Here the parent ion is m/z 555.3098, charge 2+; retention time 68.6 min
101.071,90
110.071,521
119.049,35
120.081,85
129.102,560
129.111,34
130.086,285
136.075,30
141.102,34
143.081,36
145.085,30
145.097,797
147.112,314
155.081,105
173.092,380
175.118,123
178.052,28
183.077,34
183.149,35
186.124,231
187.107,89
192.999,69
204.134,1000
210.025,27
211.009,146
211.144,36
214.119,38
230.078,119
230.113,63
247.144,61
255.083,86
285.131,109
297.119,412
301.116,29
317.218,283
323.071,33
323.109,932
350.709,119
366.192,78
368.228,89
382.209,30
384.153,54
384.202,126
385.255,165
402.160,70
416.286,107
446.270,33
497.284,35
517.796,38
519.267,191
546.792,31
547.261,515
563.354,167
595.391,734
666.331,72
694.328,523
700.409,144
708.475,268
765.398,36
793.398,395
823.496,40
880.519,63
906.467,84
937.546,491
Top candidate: [Gln->pyro-Glu]-QANLHFVIGK
Certainty: 0.99
Mods: cyclisation to pyroglutamate on the N-terminus
Elemental formula: C52H80N14O13
Intensity explained: 54%
Backbone bonds with an ion: 8 of 9
Measured neutral mass: 1108.605 Da
Explained peaks: 101.071: Q immonium | 110.071: H immonium | 120.081: F immonium | 129.102: y1-18 | 130.086: y1-17 | 147.112: y1 | 155.081: a2 | 183.077: b2 | 186.124: y2-18 | 187.107: y2-17 | 204.134: y2 | 247.144: FV internal | 297.119: b3 | 317.218: y3 | 350.709: y6^2 | 384.202: HFV internal | 416.286: y4 | 497.284: LHFV internal | 519.267: a5 | 546.792: precursor-17^2 | 547.261: b5 | 563.354: y5 | 666.331: a6 | 694.328: b6 | 700.409: y6 | 765.398: a7 | 793.398: b7

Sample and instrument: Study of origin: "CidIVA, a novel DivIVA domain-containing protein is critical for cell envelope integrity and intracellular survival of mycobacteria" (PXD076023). Experimental condition: organism: Mycobacterium smegmatis; material: cell lysate immunoprecipitate; treatment: anti-FLAG pull-down; time: 12 h growth. The peptides result from digestion with trypsin. Instrument = orbitrap; fragmentation = HCD.